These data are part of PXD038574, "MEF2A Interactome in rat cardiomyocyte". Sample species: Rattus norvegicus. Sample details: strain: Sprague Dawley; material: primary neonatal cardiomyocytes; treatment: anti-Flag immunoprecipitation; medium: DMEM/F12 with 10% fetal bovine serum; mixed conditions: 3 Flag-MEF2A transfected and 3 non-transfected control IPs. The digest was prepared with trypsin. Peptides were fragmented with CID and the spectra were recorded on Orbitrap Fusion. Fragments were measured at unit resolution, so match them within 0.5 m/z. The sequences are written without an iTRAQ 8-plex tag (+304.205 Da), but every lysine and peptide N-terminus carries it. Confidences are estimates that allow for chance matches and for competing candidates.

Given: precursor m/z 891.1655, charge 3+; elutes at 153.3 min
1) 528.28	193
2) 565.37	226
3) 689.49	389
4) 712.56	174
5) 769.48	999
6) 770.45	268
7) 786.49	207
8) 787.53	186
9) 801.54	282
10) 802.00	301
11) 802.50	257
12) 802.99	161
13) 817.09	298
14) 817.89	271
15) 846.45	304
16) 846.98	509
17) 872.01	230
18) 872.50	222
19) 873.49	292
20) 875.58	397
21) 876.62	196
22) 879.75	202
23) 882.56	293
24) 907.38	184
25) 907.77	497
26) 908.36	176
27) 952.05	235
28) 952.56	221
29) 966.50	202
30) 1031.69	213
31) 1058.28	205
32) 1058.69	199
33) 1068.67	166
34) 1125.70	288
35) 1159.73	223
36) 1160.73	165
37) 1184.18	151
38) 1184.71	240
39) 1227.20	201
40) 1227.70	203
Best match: LTAVSVGVQGSGWGWLGFNK
Probability: 99%
Other candidates: nothing close
Modifications: only the fixed ones
Formula: C110[13C]14H191N31[15N]2O32
Theoretical neutral mass: 2670.4743 Da
Precursor error: +0.1 ppm
Matched intensity: 40%
Cleavages seen: 10 of 19
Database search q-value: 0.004
Measured neutral mass: 2670.475 Da
Order not fixed by the main ion series: L1-V4, S5-V6, G7-V8, G10-W13, N19-K20
Peak labels: 565.37 y2 | 689.49 b4 | 712.56 y3 | 769.48 y4 | 770.45 y4 isotope | 875.58 b6 | 876.62 b6 isotope | 882.56 y5 | 952.05 b16++ | 1031.69 b8 | 1068.67 y6 | 1125.70 y7 | 1159.73 b9 | 1160.73 b9 isotope